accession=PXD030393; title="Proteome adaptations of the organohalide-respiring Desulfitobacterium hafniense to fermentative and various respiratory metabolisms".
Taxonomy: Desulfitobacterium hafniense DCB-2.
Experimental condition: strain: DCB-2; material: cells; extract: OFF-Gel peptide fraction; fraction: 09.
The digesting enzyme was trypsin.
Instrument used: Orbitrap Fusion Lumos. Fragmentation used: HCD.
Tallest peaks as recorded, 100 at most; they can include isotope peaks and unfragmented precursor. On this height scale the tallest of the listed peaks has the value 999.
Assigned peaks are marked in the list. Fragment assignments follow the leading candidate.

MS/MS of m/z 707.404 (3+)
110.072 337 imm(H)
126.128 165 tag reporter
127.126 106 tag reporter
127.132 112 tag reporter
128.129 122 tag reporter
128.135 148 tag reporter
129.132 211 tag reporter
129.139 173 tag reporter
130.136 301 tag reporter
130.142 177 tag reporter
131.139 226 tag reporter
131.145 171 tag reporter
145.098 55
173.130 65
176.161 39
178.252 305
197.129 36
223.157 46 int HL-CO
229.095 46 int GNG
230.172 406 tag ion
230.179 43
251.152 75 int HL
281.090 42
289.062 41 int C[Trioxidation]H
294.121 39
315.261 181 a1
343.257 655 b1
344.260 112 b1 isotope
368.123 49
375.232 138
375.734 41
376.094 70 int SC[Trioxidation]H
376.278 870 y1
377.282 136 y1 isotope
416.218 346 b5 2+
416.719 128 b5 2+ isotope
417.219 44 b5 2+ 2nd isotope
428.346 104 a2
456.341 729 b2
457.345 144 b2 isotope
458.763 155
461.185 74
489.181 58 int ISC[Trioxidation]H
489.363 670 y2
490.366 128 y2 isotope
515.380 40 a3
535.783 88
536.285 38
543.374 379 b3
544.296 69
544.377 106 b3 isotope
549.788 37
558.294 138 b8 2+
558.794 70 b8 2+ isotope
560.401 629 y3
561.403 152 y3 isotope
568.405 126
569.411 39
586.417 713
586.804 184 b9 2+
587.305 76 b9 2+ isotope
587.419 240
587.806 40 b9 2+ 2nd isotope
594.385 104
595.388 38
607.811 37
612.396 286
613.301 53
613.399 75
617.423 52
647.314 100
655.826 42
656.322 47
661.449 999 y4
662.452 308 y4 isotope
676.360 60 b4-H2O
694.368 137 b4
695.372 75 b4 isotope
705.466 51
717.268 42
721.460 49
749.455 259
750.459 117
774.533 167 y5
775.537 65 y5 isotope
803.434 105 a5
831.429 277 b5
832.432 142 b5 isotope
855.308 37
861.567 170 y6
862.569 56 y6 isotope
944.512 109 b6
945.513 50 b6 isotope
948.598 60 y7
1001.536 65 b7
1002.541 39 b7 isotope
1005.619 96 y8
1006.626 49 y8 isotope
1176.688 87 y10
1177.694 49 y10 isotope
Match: [TMT6plex]-LISC[Trioxidation]HLGNGSSITAIK[TMT6plex], 0.90
PTMs: a TMT 6/10/11-plex tag on the N-terminus, trioxidation on C4 and a TMT 6/10/11-plex tag on K16
Formula: C85[13C]8H160N22[15N]2O29S
Theoretical neutral mass: 2119.1713 Da
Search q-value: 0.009
Species: Desulfitobacterium hafniense